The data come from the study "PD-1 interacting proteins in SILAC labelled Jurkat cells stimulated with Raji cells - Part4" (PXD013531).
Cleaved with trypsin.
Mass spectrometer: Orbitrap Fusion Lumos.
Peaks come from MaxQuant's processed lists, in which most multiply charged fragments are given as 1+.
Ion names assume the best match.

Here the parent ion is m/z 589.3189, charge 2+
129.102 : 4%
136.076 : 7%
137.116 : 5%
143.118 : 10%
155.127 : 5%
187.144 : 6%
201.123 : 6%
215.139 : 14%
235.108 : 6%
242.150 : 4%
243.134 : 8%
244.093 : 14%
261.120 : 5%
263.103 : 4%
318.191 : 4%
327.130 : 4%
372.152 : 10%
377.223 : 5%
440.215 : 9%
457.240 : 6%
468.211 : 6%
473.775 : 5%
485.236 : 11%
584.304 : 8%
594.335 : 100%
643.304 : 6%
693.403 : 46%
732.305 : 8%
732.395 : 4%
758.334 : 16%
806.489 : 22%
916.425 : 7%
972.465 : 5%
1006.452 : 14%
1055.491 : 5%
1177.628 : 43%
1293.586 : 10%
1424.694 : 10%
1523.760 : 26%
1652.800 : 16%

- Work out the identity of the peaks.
  137.116 y1-H2O, 155.127 y1, 242.150 internal QL, 244.093 b3, 327.130 internal PDN, 372.152 b4, 440.215 internal PDNL, 457.240 a5, 468.211 b5-NH3, 485.236 b5, 584.304 b6, 594.335 y5, 693.403 y6, 806.489 y7, 1177.628 precursor

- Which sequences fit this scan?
  AGDQLVPDNLK[Label:13C(6)15N(2)], 0.99

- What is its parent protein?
  Rab3 GTPase-activating protein catalytic subunit (RAB3GAP1, Q15042), residues 552 to 562.

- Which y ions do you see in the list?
  y1, y5, y6 and y7.

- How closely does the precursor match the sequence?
  +0.2 ppm, based on a calculated m/z of 589.3188.

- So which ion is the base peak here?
  The peak at m/z 594.335 is the ion y5, which here means the last 5 residues (PDNLK), charge 1+.